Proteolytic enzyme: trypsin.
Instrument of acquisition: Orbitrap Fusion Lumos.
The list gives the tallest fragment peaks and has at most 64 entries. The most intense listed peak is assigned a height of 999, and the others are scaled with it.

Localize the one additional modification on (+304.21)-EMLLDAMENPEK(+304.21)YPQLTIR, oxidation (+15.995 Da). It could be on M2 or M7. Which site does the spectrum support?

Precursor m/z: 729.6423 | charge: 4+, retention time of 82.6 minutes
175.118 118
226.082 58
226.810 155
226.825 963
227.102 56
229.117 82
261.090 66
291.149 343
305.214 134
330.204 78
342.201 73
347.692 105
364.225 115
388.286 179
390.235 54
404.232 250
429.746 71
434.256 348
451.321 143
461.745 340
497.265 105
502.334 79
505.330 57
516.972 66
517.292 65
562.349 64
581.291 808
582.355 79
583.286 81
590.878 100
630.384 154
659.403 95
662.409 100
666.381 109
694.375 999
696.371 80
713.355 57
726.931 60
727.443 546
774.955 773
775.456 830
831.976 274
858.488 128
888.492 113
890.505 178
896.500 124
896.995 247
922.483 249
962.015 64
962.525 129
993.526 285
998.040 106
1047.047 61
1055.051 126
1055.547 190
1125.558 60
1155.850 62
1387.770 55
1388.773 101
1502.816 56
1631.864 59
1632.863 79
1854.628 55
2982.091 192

Putting the modification on M2 matches b2 at 581.291, b3 at 694.375 and b6 at 993.526; putting it on M7 does not. Modified at M2: (+304.21)-EM(+15.99)LLDAMENPEK(+304.21)YPQLTIR.

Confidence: 99%
Marked peaks: 694.375 b3, 775.456 y10²⁺+i, 581.291 b2, 774.955 y10²⁺, 727.443 y6, 434.256 b1, 993.526 b6, 831.976 y11²⁺, 922.483 b5, 896.995 y12²⁺+i, 1055.547 y15²⁺+i, 890.505 y7, 305.214 tag ion, 962.525 y13²⁺+i, 858.488 b5-CH4SO, 1055.051 y15²⁺, 896.500 y12²⁺, 175.118 y1, 364.225 y6²⁺, 666.381 a3, 659.403 int PEK(+304.21), 229.117 int LD, 502.334 y4, 342.201 int LLD, 261.090 int ME, 516.972 y10³⁺, 517.292 b2-CH4SO, 962.015 y13²⁺, 562.349 int EK(+304.21), 227.102 int PE